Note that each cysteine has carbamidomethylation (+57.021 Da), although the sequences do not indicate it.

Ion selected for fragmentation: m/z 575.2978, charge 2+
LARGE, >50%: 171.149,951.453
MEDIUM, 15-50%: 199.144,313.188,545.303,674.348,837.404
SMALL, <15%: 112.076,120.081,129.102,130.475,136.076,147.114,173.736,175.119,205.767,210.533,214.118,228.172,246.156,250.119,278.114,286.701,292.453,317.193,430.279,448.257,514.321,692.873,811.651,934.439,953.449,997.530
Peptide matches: {"VVNYEDLAAR": "99%"}
Mods: none; Molecular formula: C50H80N14O17; Theoretical neutral mass: 1148.5826 Da; Explained intensity: 86%; Bonds covered: 8 of 9; From protein: DNA replication licensing factor MCM2 (MCM2, P49736); Protein's organism: Homo sapiens; Neutral mass: 1148.581 Da; Order not shown by the fragments: none
Assigned peaks:
m/z 136.076: immonium Y
m/z 171.149: a2+
m/z 175.119: y1+
m/z 199.144: b2+
m/z 214.118: int. VN
m/z 246.156: y2+
m/z 250.119: int. NY-CO
m/z 278.114: int. NY
m/z 313.188: b3+
m/z 317.193: y3+
m/z 430.279: y4+
m/z 545.303: y5+
m/z 674.348: y6+
m/z 837.404: y7+
m/z 951.453: y8+

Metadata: Sample source (organism): Homo sapiens. Method used for fragmentation: HCD.